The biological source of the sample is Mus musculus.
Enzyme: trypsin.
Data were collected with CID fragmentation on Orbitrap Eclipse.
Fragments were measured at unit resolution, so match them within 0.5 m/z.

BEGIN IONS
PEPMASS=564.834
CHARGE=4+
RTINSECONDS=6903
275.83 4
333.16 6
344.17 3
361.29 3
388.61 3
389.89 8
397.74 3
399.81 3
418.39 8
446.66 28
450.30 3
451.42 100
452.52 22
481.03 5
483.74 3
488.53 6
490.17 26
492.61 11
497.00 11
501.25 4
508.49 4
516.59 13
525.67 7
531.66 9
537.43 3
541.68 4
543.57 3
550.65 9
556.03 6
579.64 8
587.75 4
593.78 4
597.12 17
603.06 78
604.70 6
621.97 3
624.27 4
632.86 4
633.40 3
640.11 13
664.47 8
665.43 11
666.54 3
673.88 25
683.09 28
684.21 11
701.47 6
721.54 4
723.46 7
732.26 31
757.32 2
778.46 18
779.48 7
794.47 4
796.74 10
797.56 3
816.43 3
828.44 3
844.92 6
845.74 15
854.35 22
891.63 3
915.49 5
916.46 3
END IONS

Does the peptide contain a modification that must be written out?
Yes - a TMTpro tag on the N-terminus and a TMTpro tag on K16.

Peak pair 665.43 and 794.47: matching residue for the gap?
The peaks are 129.04 apart, matching glutamate (E) with residue mass 129.04.

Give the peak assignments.
y1 (451.42), y3 (665.43), y4 (794.47), y6^2+ (497.00), y9^2+ (640.11), b1 (418.39), b3 (664.47), b4 (721.54), b5 (778.46), b5^2+ (389.89), b6 (891.63), b12^2+ (732.26), b13^2+ (796.74), b14^2+ (854.35), b8-H2O^2+ (516.59), a2 (537.43), y1 isotope (452.52), y3 isotope (666.54), b5 isotope (779.48)

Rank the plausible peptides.
1) (tmtpro)-IFVGGLSANTVVEDVK(tmtpro) (0.99)

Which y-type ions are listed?
y1, y3, y4, y6 and y9.

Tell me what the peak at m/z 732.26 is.
m/z 732.26 is labelled b12^2+, which refers to the first 12 residues (IFVGGLSANTVV), charge 2+.